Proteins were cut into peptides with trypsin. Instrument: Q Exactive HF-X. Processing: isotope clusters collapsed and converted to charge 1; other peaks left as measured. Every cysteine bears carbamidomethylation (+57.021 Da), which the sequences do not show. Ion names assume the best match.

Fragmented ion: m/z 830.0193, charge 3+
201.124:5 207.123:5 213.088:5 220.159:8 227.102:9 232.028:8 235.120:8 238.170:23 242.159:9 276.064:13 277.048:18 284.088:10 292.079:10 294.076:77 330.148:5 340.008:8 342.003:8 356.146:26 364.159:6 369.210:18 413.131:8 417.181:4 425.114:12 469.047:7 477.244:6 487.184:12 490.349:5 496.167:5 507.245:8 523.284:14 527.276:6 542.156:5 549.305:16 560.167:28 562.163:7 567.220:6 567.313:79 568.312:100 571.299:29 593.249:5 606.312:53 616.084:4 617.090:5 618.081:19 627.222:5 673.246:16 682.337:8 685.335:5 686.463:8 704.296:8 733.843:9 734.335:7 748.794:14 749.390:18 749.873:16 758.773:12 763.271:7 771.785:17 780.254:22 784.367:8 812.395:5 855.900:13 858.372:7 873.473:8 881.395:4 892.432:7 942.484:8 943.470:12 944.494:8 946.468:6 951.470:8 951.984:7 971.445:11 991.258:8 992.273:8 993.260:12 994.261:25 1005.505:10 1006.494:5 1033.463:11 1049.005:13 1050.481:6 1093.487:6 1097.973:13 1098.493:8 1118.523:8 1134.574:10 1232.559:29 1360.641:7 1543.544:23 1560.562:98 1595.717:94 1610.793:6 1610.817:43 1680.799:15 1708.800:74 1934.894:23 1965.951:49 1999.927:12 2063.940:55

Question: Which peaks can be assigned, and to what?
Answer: y2-H2O at 276.064 | y2 at 294.076 | internal PEE at 356.146 | y3 at 425.114 | internal PHEI at 477.244 | internal PEEM at 487.184 | b4-H3PO4 at 507.245 | b5-H3PO4 at 606.312 | b5 at 704.296 | b12^2+ at 733.843 | y6 at 780.254 | b7 at 858.372 | b8-H3PO4 at 873.473 | b8 at 971.445 | b18-H3PO4^2+ at 1049.005 | b9 at 1118.523 | b10-H3PO4 at 1134.574 | b10 at 1232.559 | b13 at 1595.717 | b14-H3PO4 at 1610.817 | a14 at 1680.799 | b14 at 1708.800 | b16 at 1934.894 | b17-H3PO4 at 1965.951 | b17-CH4SO at 1999.927 | b17 at 2063.940

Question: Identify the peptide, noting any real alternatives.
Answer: R(+6)QM(ox)S(ph)VPGIFNPHEIPEEMCD (confidence 99%)

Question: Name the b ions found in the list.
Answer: b5, b7, b8, b9, b10, b12, b13, b14, b16 and b17.

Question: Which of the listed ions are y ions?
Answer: y2, y3 and y6.

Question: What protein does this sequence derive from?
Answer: Exportin-1 (XPO1, O14980), residues 1052 to 1071.